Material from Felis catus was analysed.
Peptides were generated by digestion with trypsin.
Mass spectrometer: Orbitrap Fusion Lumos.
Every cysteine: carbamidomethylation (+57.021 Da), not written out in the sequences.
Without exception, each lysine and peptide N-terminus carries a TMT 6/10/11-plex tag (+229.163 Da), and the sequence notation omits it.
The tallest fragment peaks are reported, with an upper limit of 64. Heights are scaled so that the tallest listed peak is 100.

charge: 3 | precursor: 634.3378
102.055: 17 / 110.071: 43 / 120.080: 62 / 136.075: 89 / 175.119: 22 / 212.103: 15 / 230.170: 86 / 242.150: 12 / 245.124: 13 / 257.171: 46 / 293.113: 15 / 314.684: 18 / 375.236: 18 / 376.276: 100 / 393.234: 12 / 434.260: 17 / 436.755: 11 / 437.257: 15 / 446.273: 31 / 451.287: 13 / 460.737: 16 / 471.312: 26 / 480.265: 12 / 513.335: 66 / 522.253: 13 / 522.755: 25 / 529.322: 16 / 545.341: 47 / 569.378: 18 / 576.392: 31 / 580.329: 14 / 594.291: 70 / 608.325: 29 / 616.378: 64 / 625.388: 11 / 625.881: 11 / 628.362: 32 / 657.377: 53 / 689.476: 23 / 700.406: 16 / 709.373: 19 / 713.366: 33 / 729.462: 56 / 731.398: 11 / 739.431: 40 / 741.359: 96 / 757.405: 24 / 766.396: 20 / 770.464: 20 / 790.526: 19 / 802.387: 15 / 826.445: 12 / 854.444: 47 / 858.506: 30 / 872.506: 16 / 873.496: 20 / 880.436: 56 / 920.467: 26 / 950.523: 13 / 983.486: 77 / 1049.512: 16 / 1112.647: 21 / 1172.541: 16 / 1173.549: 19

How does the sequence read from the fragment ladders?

Precursor m/z = 634.3378, charge = 3+, neutral mass = 1899.992 Da.

y ions, from the C-terminus, starting at water plus a proton (19.018):
y1 175.119: +156.101 = R
y3 375.236: +200.117 = possibly L/I + S, or T + V
y4 446.273: +71.037 = A
y5 545.341: +99.068 = V
y6 616.378: +71.037 = A
y7 729.462: +113.084 = L/I
y8 858.506: +129.044 = E
From the final y ion to the full peptide (MH+): 1042.49 = a gap, left open

b series | from N-terminus | start H+ (1.007):
b1 393.234: +392.227 = Y with the terminal +229.16
b2 480.265: +87.031 = S
b3 608.325: +128.060 = Q
b4 709.373: +101.048 = T
b5 766.396: +57.023 = G
b6 880.436: +114.040 = N
b8 1172.541: +292.105 = possibly E + Y

From b 880.436, y 858.506 and the neutral mass: 163.06 = Y

Putting the steps together: YSQTGNYELAVA(200.117 Da)R. This is not a full sequence. L stands for leucine or isoleucine, which have the same mass.

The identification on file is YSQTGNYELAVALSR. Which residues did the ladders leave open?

LS accounts for the 200.117 gap (calc. 200.116).
The whole peptide comes to 1899.989 Da, against 1899.992 measured.

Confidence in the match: high
Ion assignments:
ion	m/z
E immonium	102.055
Y immonium	136.075
y1	175.119
intact tag	230.170
int. AVA	242.150
y2-NH3	245.124
y3	375.236
b1	393.234
y4	446.273
b2	480.265
y5	545.341
a3	580.329
b3	608.325
y6	616.378
b4	709.373
y7	729.462
b5	766.396
y8	858.506
b6	880.436
b8	1172.541
b8 M+1	1173.549
Further peaks fit a co-eluting peptide: GFCFLEYEDHK [z=3] - y1 376.276, b2 434.260, y2 513.335, b3 594.291, y3 628.362, b4 741.359, y4 757.405, b5 854.444, y5 920.467, b6 983.486, y6 1049.512